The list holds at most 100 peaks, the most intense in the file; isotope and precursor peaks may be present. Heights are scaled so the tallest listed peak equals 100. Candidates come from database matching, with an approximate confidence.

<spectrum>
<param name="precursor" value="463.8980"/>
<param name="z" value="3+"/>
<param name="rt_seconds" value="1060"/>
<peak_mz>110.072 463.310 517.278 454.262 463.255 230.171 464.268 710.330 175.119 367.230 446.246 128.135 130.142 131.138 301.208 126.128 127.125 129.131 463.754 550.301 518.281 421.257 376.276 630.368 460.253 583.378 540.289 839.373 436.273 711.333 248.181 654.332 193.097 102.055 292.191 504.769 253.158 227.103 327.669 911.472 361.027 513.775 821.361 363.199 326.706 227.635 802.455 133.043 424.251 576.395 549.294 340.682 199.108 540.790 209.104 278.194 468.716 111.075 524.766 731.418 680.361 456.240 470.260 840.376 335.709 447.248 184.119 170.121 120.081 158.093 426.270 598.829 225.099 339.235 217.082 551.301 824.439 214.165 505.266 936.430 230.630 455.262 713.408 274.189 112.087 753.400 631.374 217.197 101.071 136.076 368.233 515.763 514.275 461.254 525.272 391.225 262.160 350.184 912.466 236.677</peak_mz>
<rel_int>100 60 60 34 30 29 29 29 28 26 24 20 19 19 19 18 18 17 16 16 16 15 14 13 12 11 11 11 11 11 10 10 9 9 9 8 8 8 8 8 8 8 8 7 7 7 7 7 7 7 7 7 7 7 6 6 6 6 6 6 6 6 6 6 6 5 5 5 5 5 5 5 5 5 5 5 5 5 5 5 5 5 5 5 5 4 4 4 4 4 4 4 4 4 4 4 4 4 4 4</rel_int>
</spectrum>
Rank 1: (tmt)-HSPEC(cam)EFVR (confident)
PTMs: a TMT 6/10/11-plex tag on the N-terminus and carbamidomethylation on C5; Formula: C57[13C]4H93N16[15N]O18S; Mass error: +0.9 ppm; Backbone bonds with an ion: 8 of 8; Source protein: Argininosuccinate synthase (Ass1, P09034); Taxon: Rattus norvegicus; Termini: one end was not made by the enzyme
Assignments: E immonium (102.055); H immonium (110.072); H immonium iso1 (111.075); R-NH3 immonium (112.087); F immonium (120.081); reporter (126.128); reporter (127.125); reporter (128.135); reporter (129.131); reporter (130.142); reporter (131.138); C(cam) immonium (133.043); y1-NH3 (158.093); y1 (175.119); b1^2+ (184.119); b2^2+ (227.635); intact tag (230.171); y2 (274.189); a1 (339.235); b4^2+ (340.682); b1 (367.230); b1 iso1 (368.233); y3 (421.257); a2 (426.270); b2 (454.262); b2 iso1 (455.262); y7^2+ (468.716); y4 (550.301); y4 iso1 (551.301); b4 (680.361); y5 (710.330); y5 iso1 (711.333); y6-H2O (821.361); y6 (839.373); y6 iso1 (840.376); y7 (936.430)

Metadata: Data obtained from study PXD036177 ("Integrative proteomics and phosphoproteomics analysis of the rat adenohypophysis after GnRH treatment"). Sample from Rattus norvegicus. Sample conditions: material: adenohypophysis; multiplexed conditions: negative control and GnRH (gonadorelin) treated. Peptides were generated by digestion with trypsin. The instrument in this experiment was Q Exactive HF; ions were fragmented by HCD.